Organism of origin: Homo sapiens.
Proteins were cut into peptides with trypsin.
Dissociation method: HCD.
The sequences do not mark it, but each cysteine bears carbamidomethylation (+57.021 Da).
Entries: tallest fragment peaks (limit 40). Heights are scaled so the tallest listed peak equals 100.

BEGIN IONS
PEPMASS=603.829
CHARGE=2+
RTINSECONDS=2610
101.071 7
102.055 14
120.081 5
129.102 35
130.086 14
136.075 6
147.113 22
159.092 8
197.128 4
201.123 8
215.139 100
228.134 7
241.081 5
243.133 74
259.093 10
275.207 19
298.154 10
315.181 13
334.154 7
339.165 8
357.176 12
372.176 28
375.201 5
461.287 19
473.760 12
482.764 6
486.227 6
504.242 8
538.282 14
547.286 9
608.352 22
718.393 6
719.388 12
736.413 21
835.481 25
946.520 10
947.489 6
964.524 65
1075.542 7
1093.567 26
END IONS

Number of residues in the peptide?
The peptide has 9 residues.

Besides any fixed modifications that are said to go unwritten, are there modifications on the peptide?
Nope.

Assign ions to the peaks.
101.07 is imm(Q), 102.06 is imm(E), 120.08 is imm(F), 129.10 is y1-H2O+, 130.09 is y1-NH3+, 147.11 is y1+, 159.09 is imm(W), 215.14 is a2+, 228.13 is internal VQ, 241.08 is internal EE-H2O, 243.13 is b2+, 259.09 is internal EE, 275.21 is y2+, 315.18 is internal WK, 334.15 is internal FW, 339.17 is internal EVQ-H2O, 357.18 is internal EVQ, 372.18 is b3+, 375.20 is internal VQF, 461.29 is y3+, 473.76 is y7-H2O++, 482.76 is y7++, 504.24 is internal EVQF, 538.28 is y8-H2O++, 547.29 is y8++, 608.35 is y4+, 719.39 is y5-NH3+, 736.41 is y5+, 835.48 is y6+, 946.52 is y7-H2O+, 947.49 is y7-NH3+, 964.52 is y7+, 1093.57 is y8+

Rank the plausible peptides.
1. LEEVQFWKK (secure)

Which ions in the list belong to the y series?
y1, y2, y3, y4, y5, y6, y7 and y8.

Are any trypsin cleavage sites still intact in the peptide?
Cleavage was missed after K8, for a total of 1.

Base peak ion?
m/z 215.139 is due to a2+, that is, the first 2 residues (LE), charge 1+, minus CO.